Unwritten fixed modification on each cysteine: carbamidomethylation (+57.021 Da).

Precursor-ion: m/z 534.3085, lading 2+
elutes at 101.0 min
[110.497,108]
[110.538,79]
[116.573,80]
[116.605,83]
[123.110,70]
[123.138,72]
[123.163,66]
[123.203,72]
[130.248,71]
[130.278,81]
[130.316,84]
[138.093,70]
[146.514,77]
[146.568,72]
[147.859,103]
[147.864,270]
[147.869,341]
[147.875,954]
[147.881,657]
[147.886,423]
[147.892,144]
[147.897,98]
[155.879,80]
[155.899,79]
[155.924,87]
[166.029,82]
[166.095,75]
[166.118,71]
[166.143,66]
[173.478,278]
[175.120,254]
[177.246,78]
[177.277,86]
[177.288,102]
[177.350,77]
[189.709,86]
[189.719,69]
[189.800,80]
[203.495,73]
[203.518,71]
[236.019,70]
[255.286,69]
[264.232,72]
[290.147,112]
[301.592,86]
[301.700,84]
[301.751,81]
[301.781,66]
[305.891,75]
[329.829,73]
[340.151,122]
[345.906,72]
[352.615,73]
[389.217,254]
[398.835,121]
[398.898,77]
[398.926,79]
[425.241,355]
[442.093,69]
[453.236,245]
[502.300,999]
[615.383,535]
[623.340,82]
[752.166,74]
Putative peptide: (pyro)-QLDLILVDR
Confidence in the match: very strong
Could also be: none
Modifications: cyclisation to pyroglutamate on the N-terminus | Molecular formula: C48H82N12O15 | Mass error: +0.2 ppm | Matched intensity: 29% | Bonds covered: 6 of 8 | Protein match: HD domain protein (DVU_2515, Q728T7) | Organism: Nitratidesulfovibrio vulgaris | Order not shown by the fragments: Q1-D3
Ions assigned:
y1: 175.12
y2: 290.15
y3: 389.22
y4: 502.30
y5: 615.38
b3: 340.15
b4: 453.24
a4: 425.24

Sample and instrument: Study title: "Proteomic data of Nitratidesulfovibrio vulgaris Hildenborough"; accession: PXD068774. Species: Nitratidesulfovibrio vulgaris str. Hildenborough. Sample details: strain: Hildenborough DSM 644; material: whole cell pellet; treatment: no sulfamethoxazole; dose: 0 µM; medium: hydrogen, acetate, sulfate; time: day 31, late stationary phase; extract: tryptic digest of crude extract. Protein cleavage by trypsin. Spectra were recorded on Orbitrap Fusion using HCD fragmentation.